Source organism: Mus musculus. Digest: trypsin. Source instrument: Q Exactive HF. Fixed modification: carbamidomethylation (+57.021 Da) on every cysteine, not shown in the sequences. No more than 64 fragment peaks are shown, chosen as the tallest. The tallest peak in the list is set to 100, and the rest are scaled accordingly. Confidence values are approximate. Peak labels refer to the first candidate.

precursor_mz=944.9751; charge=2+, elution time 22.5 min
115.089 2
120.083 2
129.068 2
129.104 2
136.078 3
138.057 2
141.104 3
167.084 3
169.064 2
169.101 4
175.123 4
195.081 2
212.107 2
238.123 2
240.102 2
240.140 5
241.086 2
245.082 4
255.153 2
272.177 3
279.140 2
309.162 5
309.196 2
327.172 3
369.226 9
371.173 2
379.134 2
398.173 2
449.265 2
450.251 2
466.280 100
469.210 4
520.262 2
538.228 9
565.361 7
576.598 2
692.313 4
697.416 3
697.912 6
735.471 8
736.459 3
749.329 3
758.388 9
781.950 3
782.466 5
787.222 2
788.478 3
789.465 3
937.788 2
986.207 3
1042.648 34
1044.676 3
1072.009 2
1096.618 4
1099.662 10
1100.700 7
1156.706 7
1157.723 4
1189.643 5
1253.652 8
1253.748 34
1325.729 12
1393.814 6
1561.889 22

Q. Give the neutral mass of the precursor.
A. The neutral mass is 1887.936 Da, from (m/z − 1.00728) × 2.

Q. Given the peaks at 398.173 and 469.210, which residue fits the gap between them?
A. A difference of 71.037 is observed; it matches alanine (A), residue mass 71.037.

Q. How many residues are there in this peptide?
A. Length: 20 residues.

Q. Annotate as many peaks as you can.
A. y1 +R = 175.123 | y2 +P = 272.177 | y3 +P = 369.226 | y4 +P = 466.280 | y5 +V = 565.361 | y7 +GL = 735.471 | y10 +PPL = 1042.648 | y11 +G = 1099.662 | y12 +G = 1156.706 | y13 +P = 1253.748 | b5 = 398.173 | b6 +A = 469.210 | y15-H3PO4 = 1393.814 | y15-H3PO4²⁺ = 697.416 | y17-H3PO4 = 1561.889 | b7-H3PO4 = 538.228 | b9-H3PO4 = 692.313 | b10-H3PO4 = 749.329 | PA-CO internal = 141.104 | PA internal = 169.101 | PGG internal = 212.107

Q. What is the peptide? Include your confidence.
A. GGDPAAS[Phospho]PGGPPLGLVPPPR [99%]